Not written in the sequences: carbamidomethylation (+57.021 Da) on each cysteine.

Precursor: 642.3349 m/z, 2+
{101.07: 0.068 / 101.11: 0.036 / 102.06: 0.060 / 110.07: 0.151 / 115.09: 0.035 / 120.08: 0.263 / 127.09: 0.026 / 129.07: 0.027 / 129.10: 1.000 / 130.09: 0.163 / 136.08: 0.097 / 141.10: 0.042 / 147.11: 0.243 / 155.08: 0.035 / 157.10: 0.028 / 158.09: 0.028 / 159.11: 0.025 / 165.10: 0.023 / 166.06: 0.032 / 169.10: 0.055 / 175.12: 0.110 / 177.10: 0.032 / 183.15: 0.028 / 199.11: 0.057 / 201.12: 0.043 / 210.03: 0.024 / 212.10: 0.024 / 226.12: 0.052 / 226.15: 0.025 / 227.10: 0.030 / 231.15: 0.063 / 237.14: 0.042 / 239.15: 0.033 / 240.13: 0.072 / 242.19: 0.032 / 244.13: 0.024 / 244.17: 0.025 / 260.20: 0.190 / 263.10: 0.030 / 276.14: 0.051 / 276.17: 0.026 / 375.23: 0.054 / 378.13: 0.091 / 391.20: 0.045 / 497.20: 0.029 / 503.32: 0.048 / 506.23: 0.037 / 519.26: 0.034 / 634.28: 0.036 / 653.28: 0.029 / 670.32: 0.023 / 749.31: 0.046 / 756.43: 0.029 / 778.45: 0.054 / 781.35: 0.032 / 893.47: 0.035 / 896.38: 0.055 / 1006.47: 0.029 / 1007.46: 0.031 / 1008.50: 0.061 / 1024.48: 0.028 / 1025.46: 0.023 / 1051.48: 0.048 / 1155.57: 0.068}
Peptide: KFDDFQKDLK - 99%
Modifications: none; Precursor error: -0.4 ppm; Intensity explained: 60%; Bonds covered: 8 of 9; Protein: Spectrin alpha chain, non-erythrocytic 1 (SPTAN1, Q13813); Residues the ladder does not order: F5-Q6
Interpreted peaks: imm(Q) = 101.07, a1+ = 101.11, imm(F) = 120.08, y1-H2O+ = 129.10, y1-NH3+ = 130.09, y1+ = 147.11, y2-H2O+ = 242.19, y2+ = 260.20, b2+ = 276.17, y3+ = 375.23, internal FDD = 378.13, b3+ = 391.20, y4+ = 503.32, b4+ = 506.23, internal DFQK = 519.26, y6+ = 778.45, b6+ = 781.35, y7+ = 893.47, b8-H2O+ = 1006.47, y8+ = 1008.50, b8+ = 1024.48, y9+ = 1155.57

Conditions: Sample: Homo sapiens. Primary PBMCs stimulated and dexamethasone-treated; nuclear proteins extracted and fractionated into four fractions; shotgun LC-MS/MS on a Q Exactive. The sample: material: peripheral blood mononuclear cells; treatment: inflammatory stimulation plus dexamethasone; extract: nuclear proteins; method: Q Exactive LC-MS/MS. Peptides were generated by digestion with trypsin. The technique used to fragment the peptides was HCD.